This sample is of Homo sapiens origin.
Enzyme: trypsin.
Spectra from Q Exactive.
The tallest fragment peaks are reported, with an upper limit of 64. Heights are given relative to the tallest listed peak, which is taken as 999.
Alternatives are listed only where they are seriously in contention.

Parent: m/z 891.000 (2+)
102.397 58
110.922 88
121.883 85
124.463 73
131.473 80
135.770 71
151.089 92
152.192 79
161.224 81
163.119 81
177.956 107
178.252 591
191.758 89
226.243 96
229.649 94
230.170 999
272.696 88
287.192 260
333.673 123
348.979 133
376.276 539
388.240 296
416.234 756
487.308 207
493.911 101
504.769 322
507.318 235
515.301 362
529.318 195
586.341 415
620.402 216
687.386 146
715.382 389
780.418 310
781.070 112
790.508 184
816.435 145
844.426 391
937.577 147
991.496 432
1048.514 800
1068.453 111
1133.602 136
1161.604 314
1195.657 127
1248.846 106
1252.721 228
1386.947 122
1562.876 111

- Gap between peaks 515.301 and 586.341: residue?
  Gap 71.040: alanine (A), residue mass 71.037.

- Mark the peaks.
  376.28 (y1 +K(tmt)) | 507.32 (y2 +M) | 620.40 (y3 +I) | 790.51 (y5 +GI) | 937.58 (y6 +F) | 1195.66 (y8 +EE) | 287.19 (b1 +(tmt)-G) | 416.23 (b2 +E) | 515.30 (b3 +V) | 586.34 (b4 +A) | 715.38 (b5 +E) | 844.43 (b6 +E) | 991.50 (b7 +F) | 1048.51 (b8 +G) | 1161.60 (b9 +I) | 388.24 (a2) | 487.31 (a3) | 687.39 (a5) | 816.44 (a6) | 1133.60 (a9) | 230.17 (whole tag)

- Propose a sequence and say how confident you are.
  (tmt)-GEVAEEFGIIMK(tmt), 99%